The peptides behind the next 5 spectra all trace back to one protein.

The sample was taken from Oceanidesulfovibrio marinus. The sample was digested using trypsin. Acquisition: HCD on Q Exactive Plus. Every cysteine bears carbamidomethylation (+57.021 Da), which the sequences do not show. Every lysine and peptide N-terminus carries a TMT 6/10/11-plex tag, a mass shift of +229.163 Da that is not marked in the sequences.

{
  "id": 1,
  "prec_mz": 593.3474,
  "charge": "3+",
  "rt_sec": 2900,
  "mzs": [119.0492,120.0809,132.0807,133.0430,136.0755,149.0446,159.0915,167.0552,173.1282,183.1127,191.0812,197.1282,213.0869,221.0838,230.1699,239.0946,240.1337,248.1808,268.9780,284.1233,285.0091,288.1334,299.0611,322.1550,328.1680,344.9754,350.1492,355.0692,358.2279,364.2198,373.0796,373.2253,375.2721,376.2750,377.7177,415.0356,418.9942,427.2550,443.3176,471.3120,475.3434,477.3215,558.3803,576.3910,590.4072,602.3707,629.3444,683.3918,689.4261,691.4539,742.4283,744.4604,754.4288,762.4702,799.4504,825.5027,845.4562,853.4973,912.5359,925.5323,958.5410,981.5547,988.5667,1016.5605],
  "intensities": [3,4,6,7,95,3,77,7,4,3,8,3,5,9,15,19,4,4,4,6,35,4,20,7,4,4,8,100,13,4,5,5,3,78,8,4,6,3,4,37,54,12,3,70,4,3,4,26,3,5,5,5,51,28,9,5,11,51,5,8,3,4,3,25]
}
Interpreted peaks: y1 at 376.2750, y2 at 475.3434, y3 at 576.3910, y4 at 762.4702, y5 at 925.5323, b1 at 358.2279, b2 at 471.3120, b4 at 683.3918, b5 at 754.4288, b6 at 853.4973, b7 at 1016.5605, y3-H2O at 558.3803, y4-H2O at 744.4604, y4-NH3²⁺ at 373.2253, a2 at 443.3176, a6 at 825.5027, a7 at 988.5667, internal PD at 213.0869, internal PDA at 284.1233, internal WT at 288.1334, internal YW-CO at 322.1550, internal YW at 350.1492, immonium Y at 136.0755, immonium W at 159.0915, tag ion at 230.1699
ID: QIPDAVYWTVK, 99%

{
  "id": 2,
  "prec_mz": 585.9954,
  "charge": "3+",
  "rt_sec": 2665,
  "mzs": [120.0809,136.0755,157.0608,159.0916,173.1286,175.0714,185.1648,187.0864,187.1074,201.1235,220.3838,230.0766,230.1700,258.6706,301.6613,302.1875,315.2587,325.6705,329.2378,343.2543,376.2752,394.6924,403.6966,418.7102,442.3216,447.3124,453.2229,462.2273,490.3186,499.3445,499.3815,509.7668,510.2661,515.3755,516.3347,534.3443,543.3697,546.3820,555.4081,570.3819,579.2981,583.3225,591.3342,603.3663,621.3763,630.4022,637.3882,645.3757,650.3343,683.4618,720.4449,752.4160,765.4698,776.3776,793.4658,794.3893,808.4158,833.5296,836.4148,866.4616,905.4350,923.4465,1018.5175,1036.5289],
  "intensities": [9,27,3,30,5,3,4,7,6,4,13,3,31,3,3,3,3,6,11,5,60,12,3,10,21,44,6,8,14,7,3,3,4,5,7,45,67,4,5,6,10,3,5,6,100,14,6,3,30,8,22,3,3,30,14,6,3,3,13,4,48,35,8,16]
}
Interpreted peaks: y1 at 376.2752, y2 at 447.3124, y3 at 534.3443, y4 at 621.3763, y5 at 720.4449, y6 at 833.5296, b3 at 579.2981, b4 at 650.3343, b5 at 836.4148, b6 at 923.4465, b7 at 1036.5289, y3-H2O at 516.3347, y3-H2O²⁺ at 258.6706, y4-H2O at 603.3663, y4-H2O²⁺ at 302.1875, b6-H2O at 905.4350, b7-H2O at 1018.5175, a5 at 808.4158, internal SS-H2O at 157.0608, internal SL-CO at 173.1286, internal SS at 175.0714, internal VS at 187.1074, internal SL at 201.1235, immonium Y at 136.0755, immonium W at 159.0916, tag ion at 230.1700
ID: GYEAWSLVSSAK, 99%

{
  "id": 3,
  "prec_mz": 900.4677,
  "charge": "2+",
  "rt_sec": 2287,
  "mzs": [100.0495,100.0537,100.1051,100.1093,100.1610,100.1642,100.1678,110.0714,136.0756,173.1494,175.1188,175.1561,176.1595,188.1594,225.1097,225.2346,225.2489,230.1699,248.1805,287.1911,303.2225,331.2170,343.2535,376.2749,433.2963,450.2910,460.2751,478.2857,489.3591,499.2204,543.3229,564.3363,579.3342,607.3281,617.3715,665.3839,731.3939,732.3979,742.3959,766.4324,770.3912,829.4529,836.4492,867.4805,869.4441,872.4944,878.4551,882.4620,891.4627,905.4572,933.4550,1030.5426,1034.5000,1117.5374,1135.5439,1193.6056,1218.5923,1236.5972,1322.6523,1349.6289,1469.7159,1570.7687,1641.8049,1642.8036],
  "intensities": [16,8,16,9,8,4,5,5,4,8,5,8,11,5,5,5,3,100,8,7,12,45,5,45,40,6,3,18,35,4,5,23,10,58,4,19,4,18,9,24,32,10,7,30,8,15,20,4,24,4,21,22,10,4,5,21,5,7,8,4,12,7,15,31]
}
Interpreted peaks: y1 at 376.2749, y2 at 433.2963, y3 at 564.3363, y4 at 665.3839, y5 at 766.4324, y6 at 867.4805, y7 at 1030.5426, y8 at 1193.6056, y9 at 1322.6523, y10 at 1469.7159, b1 at 331.2170, b2 at 478.2857, b3 at 607.3281, b4 at 770.3912, b5 at 933.4550, b6 at 1034.5000, b7 at 1135.5439, b8 at 1236.5972, b2-H2O at 460.2751, b7-H2O at 1117.5374, b8-H2O at 1218.5923, b9-H2O at 1349.6289, a1 at 303.2225, a2 at 450.2910, a3 at 579.3342, a4 at 742.3959, a5 at 905.4572, parent-H2O²⁺ at 891.4627, immonium Y at 136.0756, tag ion at 230.1699
ID: TFEYYTTTMGK, 99%

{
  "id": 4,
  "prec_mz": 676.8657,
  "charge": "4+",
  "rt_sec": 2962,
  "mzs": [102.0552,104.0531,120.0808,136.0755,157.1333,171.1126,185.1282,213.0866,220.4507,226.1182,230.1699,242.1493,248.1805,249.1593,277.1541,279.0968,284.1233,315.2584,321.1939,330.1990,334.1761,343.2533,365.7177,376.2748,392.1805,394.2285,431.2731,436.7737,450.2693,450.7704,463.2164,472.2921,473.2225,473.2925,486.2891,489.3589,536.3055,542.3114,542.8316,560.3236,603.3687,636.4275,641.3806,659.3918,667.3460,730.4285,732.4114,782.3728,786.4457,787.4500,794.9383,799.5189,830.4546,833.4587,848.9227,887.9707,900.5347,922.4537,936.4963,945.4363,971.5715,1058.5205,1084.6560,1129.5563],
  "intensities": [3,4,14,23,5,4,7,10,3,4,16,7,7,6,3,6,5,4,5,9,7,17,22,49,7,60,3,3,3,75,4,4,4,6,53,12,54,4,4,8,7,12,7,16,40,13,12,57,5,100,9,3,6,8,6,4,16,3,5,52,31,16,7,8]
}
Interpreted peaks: y1 at 376.2748, y2 at 489.3589, y3 at 636.4275, y5²⁺ at 431.2731, y11²⁺ at 794.9383, y12²⁺ at 830.4546, y13²⁺ at 887.9707, y14²⁺ at 936.4963, b1 at 343.2533, b3 at 603.3687, b4 at 732.4114, b5 at 833.4587, b13²⁺ at 848.9227, b14²⁺ at 922.4537, a1 at 315.2584, immonium E at 102.0552, immonium F at 120.0808, immonium Y at 136.0755, tag ion at 230.1699
ID: IPYETPDAPDRPDFPQFLK, 99%

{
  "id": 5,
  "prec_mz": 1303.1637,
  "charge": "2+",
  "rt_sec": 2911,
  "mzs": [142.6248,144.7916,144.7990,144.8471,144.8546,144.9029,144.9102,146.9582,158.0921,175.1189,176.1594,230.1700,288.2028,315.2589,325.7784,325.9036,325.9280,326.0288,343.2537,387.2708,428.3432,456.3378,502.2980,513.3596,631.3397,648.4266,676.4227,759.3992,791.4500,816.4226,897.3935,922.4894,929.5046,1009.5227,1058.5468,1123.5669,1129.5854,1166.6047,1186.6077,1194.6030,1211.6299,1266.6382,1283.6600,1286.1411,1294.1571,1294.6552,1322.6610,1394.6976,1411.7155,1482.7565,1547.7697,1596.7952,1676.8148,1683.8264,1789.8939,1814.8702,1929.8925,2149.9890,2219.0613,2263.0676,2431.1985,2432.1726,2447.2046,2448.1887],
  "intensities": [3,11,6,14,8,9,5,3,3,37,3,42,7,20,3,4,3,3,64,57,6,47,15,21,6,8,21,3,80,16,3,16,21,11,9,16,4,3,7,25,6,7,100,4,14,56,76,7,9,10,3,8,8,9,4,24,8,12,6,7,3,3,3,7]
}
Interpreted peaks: y1 at 175.1189, y2 at 288.2028, y3 at 387.2708, y4 at 502.2980, y5 at 631.3397, y6 at 759.3992, y7 at 816.4226, y8 at 929.5046, y9 at 1058.5468, y10 at 1129.5854, y11 at 1186.6077, y12 at 1283.6600, y13 at 1411.7155, y14 at 1482.7565, y15 at 1596.7952, y16 at 1683.8264, y17 at 1814.8702, y18 at 1929.8925, y20 at 2149.9890, y21 at 2263.0676, b1 at 343.2537, b2 at 456.3378, b3 at 513.3596, b4 at 676.4227, b5 at 791.4500, b6 at 922.4894, b7 at 1009.5227, b8 at 1123.5669, b9 at 1194.6030, b10 at 1322.6610, b13 at 1547.7697, b14 at 1676.8148, b15 at 1789.8939, b19 at 2219.0613, b21 at 2431.1985, y1-NH3 at 158.0921, y12-NH3 at 1266.6382, y13-NH3 at 1394.6976, a1 at 315.2589, a2 at 428.3432, a4 at 648.4266, a9 at 1166.6047, parent-H2O²⁺ at 1294.1571, parent-NH3²⁺ at 1294.6552, tag ion at 230.1700
ID: LLGYDMSNAQPGAELGQEDVLR, 99%

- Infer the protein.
  Type IV pilus assembly protein PilM (DQK91_13395, A0A6P1ZGK6).

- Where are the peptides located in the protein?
  IPYETPDAPDRPDFPQFLK (96-114), GYEAWSLVSSAK (126-137), QIPDAVYWTVK (152-162), LLGYDMSNAQPGAELGQEDVLR (324-345), TFEYYTTTMGK (361-371).

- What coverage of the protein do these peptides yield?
  The peptides cover 75 of the 649 residues, i.e. 12%.